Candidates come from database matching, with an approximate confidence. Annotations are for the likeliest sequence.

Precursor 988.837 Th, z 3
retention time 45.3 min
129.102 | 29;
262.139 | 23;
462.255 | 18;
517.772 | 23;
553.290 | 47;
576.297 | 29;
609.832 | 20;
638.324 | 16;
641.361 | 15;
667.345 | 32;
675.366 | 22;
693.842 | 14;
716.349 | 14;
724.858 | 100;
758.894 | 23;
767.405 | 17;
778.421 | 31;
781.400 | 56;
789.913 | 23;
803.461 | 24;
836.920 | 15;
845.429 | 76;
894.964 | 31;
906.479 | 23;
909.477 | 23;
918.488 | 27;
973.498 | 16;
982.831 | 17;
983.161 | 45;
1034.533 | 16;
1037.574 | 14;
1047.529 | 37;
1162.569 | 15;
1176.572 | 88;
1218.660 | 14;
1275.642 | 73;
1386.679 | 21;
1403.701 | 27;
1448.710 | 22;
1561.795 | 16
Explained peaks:
mz,ion
262.139,y2
462.255,y4
576.297,y5
675.366,y6
803.461,y7
918.488,y8
1047.529,y9
1176.572,y10
1275.642,y11
638.324,y11++
1403.701,y12
758.894,y13++
1162.569,y20++
641.361,b6
778.421,b7
906.479,b8
1034.533,b9
517.772,b9++
553.290,b10++
1218.660,b11
609.832,b11++
667.345,b12++
1448.710,b13
724.858,b13++
1561.795,b14
781.400,b14++
845.429,b15++
894.964,b16++
129.102,y1-H2O
1386.679,y12-NH3
693.842,y12-NH3++
716.349,b13-NH3++
836.920,b15-NH3++
982.831,precursor-H2O+++
983.161,precursor-NH3+++
Sequence: KALQEAHQQALDDLQVEEDKVNSLS[Formyl]K - 0.85
Modified residues: formylation on S25; Formula: C125H206N36O47; Explained intensity: 92%; Backbone bonds with an ion: 18 of 25; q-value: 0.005; From protein: Myosin-6 (MYH6, P13533); Location: 999-1024; Taxon: Homo sapiens; Order not shown by the fragments: K1-A6, S23-L24, S25-K26

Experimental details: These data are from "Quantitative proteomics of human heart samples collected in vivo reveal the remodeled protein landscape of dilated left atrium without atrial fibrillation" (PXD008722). The biological material was derived from Homo sapiens. Recorded for this sample: material: right atrium biopsy; clinical group: mitral valve regurgitation; fraction: 3. The protease used was trypsin. Spectra from Q Exactive, fragmentation method HCD.